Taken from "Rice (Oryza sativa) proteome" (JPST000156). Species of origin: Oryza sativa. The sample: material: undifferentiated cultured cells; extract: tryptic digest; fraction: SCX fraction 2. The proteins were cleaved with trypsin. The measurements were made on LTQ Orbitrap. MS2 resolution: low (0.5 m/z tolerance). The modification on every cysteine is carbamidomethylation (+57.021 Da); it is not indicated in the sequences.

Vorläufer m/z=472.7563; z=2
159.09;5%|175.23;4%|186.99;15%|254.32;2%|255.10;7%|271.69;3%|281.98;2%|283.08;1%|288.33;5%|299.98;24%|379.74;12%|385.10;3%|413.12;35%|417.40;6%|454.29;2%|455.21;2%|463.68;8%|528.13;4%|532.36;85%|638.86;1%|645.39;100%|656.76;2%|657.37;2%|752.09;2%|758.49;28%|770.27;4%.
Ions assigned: 175.23 (y_1 +R); 288.33 (y_2 +L); 417.40 (y_3 +E); 532.36 (y_4 +D); 645.39 (y_5 +L); 758.49 (y_6 +L); 379.74 (y_6++); 186.99 (b_2 +DA); 299.98 (b_3 +L); 413.12 (b_4 +L); 528.13 (b_5 +D); 657.37 (b_6 +E); 770.27 (b_7 +L); 159.09 (a_2); 463.68 (precursor-H2O++)
Best hit: DALLDELR, 99%
Modifications: none | Chemical formula: C40H69N11O15 | Monoisotopic mass: 943.4975 Da | Error: +0.6 ppm | Intensity explained: 93% | Cleavages seen: 6 of 7 | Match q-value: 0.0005 | Residues whose order the peaks leave open: D1-A2